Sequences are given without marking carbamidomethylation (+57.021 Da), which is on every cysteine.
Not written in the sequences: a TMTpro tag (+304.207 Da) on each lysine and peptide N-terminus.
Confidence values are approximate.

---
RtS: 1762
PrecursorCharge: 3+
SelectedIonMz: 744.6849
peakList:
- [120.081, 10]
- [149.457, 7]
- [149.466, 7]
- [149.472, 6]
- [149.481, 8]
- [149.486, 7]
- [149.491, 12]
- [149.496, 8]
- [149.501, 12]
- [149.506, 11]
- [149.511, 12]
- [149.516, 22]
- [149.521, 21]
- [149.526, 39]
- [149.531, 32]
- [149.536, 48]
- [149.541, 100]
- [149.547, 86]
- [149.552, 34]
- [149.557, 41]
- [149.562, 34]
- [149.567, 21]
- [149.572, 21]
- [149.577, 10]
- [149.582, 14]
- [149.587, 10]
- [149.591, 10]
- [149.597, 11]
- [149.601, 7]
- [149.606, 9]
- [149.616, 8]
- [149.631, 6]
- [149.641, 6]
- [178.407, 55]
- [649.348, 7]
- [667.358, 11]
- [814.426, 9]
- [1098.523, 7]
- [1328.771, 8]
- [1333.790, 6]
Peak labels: 667.36 is b4; 120.08 is Imm-F; 814.43 is b5; 649.35 is b4-H2O
Candidates: {"SSTSFM[Oxidation]SSSSSSSSWLTR": "toss-up, 55%", "other": "toss-up, 45%"}
Measured neutral mass: 2231.033 Da

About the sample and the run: Species of origin: Homo sapiens. Recorded for this sample: strain: HCT116; material: cell lysate; extract: soluble fraction after 48-58 °C heat gradient; multiplexed treatments: water control, O-acetyl-ADP-ribose, ADP-ribose, nicotinamide, NAD, AMP (1 mM each). Cleavage enzyme: trypsin. MS2 spectra: HCD, acquired on Orbitrap Fusion Lumos.